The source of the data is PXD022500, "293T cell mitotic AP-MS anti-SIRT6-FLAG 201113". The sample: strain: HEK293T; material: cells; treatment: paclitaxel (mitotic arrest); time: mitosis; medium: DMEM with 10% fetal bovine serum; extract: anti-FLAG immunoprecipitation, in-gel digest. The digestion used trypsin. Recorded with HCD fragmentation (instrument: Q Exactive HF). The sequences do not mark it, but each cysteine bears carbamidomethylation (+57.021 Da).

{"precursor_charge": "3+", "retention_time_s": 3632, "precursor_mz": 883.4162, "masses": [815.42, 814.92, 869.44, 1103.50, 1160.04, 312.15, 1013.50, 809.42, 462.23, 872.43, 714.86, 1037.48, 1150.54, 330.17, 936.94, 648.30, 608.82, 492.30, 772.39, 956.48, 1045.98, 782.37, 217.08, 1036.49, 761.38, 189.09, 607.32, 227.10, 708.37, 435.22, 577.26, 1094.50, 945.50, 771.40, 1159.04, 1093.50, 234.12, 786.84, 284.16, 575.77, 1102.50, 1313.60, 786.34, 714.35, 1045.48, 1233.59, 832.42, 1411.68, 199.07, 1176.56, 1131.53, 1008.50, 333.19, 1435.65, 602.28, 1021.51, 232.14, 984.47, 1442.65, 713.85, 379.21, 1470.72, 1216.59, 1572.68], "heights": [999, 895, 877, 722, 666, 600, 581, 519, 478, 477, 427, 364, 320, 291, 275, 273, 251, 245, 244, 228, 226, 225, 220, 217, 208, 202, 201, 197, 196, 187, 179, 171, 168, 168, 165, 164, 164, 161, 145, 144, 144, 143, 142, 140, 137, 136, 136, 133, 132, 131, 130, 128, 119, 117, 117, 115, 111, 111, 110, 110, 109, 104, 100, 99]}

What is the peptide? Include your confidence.
DTILDW[Dioxidation]EDSLPDRDLALADEASR (prob. 0.90)

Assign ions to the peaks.
y15++ M+1 at 815.42, y15++ at 814.92, y19++ at 1103.50, y20++ at 1160.04, b3-H2O at 312.15, y4 at 462.23, y16++ at 872.43, y13++ at 714.86, y18-NH3++ at 1037.48, b3 at 330.17, y17++ at 936.94, y6 at 648.30, y11++ at 608.82, y18++ at 1045.98, b2 at 217.08, b18++ at 1036.49, y7 at 761.38, a2 at 189.09, y5 at 577.26, y19-H2O++ at 1094.50, y9 at 945.50, y14++ at 771.40, b13-NH3++ M+1 at 786.84, b13-NH3++ at 786.34, y8 at 832.42, y13-NH3 at 1411.68, b2-H2O at 199.07, y3 at 333.19, y21++ at 1216.59